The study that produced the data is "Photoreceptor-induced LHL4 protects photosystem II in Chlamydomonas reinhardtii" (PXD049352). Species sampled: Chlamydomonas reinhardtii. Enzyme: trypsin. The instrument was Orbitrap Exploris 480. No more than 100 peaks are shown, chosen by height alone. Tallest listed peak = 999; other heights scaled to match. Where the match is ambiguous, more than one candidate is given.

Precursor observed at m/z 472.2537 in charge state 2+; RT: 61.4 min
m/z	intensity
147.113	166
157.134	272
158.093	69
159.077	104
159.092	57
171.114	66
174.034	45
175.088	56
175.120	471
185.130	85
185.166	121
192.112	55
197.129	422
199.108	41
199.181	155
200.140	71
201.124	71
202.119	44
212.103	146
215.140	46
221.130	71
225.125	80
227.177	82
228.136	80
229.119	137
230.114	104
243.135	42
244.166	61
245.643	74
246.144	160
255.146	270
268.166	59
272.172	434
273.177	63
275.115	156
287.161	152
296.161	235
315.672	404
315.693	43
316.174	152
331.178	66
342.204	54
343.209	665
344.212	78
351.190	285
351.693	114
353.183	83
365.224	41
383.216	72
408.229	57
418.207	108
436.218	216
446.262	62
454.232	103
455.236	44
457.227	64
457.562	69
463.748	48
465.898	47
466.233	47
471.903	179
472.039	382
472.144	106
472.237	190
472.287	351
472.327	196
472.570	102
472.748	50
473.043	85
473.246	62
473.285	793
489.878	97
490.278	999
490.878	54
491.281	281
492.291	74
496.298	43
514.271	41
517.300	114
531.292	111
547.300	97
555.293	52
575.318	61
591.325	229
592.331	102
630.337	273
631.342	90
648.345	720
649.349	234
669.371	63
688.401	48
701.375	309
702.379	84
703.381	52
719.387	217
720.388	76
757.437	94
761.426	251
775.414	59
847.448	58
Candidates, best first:
- [-17.0265]-QIAGTFAPR (prob. 99%)
Precursor error: +0.6 ppm; Cleavages seen: 7 of 8; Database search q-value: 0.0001; Organism: Chlamydomonas reinhardtii; Measured neutral mass: 942.493 Da; Order taken from the database: Q1-I2
Fragment ions:
- 490.278: y4
- 648.345: y6
- 343.209: y3
- 175.120: y1
- 272.172: y2
- 197.129: a2
- 315.672: y6-H2O++
- 701.375: y7-H2O
- 351.190: y7-H2O++
- 491.281: y4 isotope
- 630.337: y6-H2O
- 157.134: int IA-CO
- 255.146: y2-NH3
- 296.161: b3
- 649.349: y6 isotope
- 591.325: y5
- 719.387: y7
- 436.218: b5-H2O
- 287.161: y5-H2O++
- 316.174: y6-H2O++ isotope
- 212.103: int AGT-H2O
- 351.693: y7-H2O++ isotope
- 159.077: int GT
- 230.114: int AGT
- 454.232: b5
- 592.331: y5 isotope
- 631.342: y6-H2O isotope
- 185.130: int IA
- 702.379: y7-H2O isotope
- 353.183: b4
- 225.125: b2
- 344.212: y3 isotope
- 720.388: y7 isotope
- 245.643: y4++
- 158.093: y1-NH3
- 273.177: y2 isotope
- 268.166: a3
- 408.229: y8-NH3++
- 703.381: y7-H2O 2nd isotope
- 455.236: b5 isotope